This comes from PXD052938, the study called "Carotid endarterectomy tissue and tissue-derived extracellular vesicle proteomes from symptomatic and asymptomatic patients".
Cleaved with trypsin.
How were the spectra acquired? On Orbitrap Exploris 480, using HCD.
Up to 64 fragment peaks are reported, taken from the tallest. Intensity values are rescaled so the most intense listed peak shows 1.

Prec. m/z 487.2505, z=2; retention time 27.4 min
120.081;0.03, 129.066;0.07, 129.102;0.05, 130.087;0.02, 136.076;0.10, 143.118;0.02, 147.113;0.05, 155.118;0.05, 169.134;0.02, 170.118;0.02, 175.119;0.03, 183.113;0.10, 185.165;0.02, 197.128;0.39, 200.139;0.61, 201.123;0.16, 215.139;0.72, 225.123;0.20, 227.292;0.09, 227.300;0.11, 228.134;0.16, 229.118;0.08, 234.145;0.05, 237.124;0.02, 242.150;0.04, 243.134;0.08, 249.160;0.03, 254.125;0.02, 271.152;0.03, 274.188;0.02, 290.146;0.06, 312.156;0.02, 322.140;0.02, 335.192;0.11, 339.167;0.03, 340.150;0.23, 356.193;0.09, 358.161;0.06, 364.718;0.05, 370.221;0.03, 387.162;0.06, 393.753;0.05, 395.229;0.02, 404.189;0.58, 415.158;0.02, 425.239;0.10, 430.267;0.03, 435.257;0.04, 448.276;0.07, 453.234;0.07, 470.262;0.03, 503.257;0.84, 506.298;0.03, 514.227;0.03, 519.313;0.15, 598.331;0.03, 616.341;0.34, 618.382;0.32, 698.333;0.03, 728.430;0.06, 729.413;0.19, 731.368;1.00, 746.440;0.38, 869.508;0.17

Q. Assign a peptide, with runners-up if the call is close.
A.
* EIDLVNRD 0.99

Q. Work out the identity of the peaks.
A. 290.146 [y2+] | 404.189 [y3+] | 503.257 [y4+] | 616.341 [y5+] | 731.368 [y6+] | 243.134 [b2+] | 358.161 [b3+] | 387.162 [y3-NH3+] | 598.331 [y5-H2O+] | 225.123 [b2-H2O+] | 340.150 [b3-H2O+] | 453.234 [b4-H2O+] | 215.139 [a2+] | 201.123 [internal ID-CO] | 229.118 [internal ID] | 271.152 [internal NR] | 370.221 [internal VNR]

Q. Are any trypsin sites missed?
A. Cleavage was missed after R7, for a total of 1.

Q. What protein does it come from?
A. Caveolin-1 (CAV1, Q03135), residues 48 to 55 (other genes whose proteins hold it: 1).